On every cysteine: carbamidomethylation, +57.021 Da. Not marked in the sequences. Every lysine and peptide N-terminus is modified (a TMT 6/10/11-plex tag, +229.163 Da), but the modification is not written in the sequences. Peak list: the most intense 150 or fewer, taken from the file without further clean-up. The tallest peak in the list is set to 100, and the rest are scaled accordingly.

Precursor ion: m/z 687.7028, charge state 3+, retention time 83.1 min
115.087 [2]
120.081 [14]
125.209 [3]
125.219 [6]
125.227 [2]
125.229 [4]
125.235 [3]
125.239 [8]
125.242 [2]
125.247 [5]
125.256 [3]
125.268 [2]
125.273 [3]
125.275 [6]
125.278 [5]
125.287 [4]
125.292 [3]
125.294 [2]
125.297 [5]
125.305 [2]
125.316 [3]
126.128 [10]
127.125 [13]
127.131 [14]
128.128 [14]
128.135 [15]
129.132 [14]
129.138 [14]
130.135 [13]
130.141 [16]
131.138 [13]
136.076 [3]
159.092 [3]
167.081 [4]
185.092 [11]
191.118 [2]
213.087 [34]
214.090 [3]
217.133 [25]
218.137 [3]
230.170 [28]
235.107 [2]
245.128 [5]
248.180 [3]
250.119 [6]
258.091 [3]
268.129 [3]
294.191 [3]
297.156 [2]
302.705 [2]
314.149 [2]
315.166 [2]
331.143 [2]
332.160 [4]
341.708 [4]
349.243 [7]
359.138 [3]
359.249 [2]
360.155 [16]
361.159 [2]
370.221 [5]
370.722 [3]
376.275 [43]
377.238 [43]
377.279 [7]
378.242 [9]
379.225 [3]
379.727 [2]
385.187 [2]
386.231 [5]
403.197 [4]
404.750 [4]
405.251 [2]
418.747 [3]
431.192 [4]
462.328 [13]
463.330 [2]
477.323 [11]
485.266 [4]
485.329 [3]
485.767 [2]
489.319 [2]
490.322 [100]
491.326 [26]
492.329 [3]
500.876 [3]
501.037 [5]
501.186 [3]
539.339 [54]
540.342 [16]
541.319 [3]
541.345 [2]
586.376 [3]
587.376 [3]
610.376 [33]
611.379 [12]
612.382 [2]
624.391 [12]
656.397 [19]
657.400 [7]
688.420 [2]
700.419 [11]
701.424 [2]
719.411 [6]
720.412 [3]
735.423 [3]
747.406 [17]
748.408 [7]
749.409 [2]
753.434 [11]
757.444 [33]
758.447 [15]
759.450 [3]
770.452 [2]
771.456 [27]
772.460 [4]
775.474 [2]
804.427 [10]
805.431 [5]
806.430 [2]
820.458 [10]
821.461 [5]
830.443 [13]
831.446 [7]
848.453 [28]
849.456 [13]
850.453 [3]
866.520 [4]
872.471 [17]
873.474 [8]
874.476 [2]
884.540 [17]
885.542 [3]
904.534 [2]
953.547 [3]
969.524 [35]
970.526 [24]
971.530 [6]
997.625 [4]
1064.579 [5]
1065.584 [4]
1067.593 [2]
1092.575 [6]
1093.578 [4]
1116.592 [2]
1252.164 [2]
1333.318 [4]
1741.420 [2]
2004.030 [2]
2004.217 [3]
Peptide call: FIPCTPFPDFAYK
Posterior probability: 0.99
Molecular formula: C95[13C]8H147N17[15N]2O23S; Mass error: +0.9 ppm; Cleavages seen: 11 of 12; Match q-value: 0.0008; Observed mass: 2060.087 Da
Labelled peaks: immonium F (120.081) | tag reporter (126.128) | tag reporter (127.125) | tag reporter (127.131) | tag reporter (128.128) | tag reporter (128.135) | tag reporter (129.132) | tag reporter (129.138) | tag reporter (130.135) | tag reporter (130.141) | tag reporter (131.138) | immonium Y (136.076) | internal-PD-CO (185.092) | internal-PD (213.087) | internal-PD M+1 (214.090) | internal-PF-CO (217.133) | internal-PF-CO M+1 (218.137) | intact tag (230.170) | internal-AY (235.107) | internal-PF (245.128) | internal-PC (258.091) | a1 (349.243) | internal-PCT (359.138) | y1-NH3 (359.249) | internal-FPD (360.155) | internal-FPD M+1 (361.159) | y1 (376.275) | b1 (377.238) | y1 M+1 (377.279) | b1 M+1 (378.242) | y4++ (379.225) | y4++ M+1 (379.727) | internal-PDFA (431.192) | a2 (462.328) | a2 M+1 (463.330) | y6++ (485.266) | y6++ M+1 (485.767) | b2 (490.322) | b2 M+1 (491.326) | b2 M+2 (492.329) | y2 (539.339) | y2 M+1 (540.342) | y2 M+2 (541.345) | y3 (610.376) | y3 M+1 (611.379) | y3 M+2 (612.382) | a4 (719.411) | a4 M+1 (720.412) | b4 (747.406) | b4 M+1 (748.408) | b4 M+2 (749.409) | y4 (757.444) | y4 M+1 (758.447) | y4 M+2 (759.450) | a5 (820.458) | a5 M+1 (821.461) | b5-H2O (830.443) | b5-H2O M+1 (831.446) | b5 (848.453) | b5 M+1 (849.456) | b5 M+2 (850.453) | y5 (872.471) | y5 M+1 (873.474) | y5 M+2 (874.476) | y6 (969.524) | y6 M+1 (970.526) | y6 M+2 (971.530) | a7 (1064.579) | a7 M+1 (1065.584) | b7 (1092.575) | b7 M+1 (1093.578) | y7 (1116.592)

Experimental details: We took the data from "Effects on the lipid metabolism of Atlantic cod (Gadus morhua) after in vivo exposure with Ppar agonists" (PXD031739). The biological material was derived from Gadus morhua. The sample: material: liver. Digestion of the proteins employed trypsin. Fragmentation: HCD; instrument: Q Exactive.